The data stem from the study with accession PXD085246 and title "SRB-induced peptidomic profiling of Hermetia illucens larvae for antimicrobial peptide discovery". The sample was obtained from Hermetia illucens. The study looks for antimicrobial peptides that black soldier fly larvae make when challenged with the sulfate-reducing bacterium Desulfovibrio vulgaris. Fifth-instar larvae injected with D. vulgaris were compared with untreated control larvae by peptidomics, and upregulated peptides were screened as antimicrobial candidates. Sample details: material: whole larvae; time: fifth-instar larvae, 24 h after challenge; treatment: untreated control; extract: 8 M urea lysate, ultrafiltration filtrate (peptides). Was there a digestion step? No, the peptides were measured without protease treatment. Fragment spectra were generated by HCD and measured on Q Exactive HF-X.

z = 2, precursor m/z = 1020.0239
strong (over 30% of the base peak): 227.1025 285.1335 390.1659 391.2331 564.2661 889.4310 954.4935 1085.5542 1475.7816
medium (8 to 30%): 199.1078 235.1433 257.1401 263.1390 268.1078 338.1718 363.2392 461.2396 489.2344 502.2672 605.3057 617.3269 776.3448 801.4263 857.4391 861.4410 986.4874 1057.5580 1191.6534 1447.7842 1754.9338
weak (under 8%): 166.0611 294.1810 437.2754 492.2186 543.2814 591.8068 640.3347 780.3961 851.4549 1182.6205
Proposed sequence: FHPEGAHLPVPPPVPEYVG, 99%
Calculated mass: 2038.0312 Da | Mass error: +1.0 ppm | Cleavages seen: 9 of 18 | Protein's organism: Hermetia illucens | Observed mass: 2038.033 Da
Assignments:
338.1718	y3
564.2661	y5
857.4391	y8
954.4935	y9
1754.9338	y17
285.1335	b2
776.3448	b7
889.4310	b8
986.4874	b9
1085.5542	b10
543.2814	b10++
1182.6205	b11
591.8068	b11++
640.3347	b12++
1475.7816	b14
257.1401	a2
861.4410	a8
1057.5580	a10
1447.7842	a14
199.1078	int PE-CO
227.1025	int PE
235.1433	int YV-CO
263.1390	int YV
294.1810	int PVP
390.1659	int PEY
391.2331	int PVPP
489.2344	int VPEY
492.2186	int PEGAH
605.3057	int PEGAHL
617.3269	int PPPVPE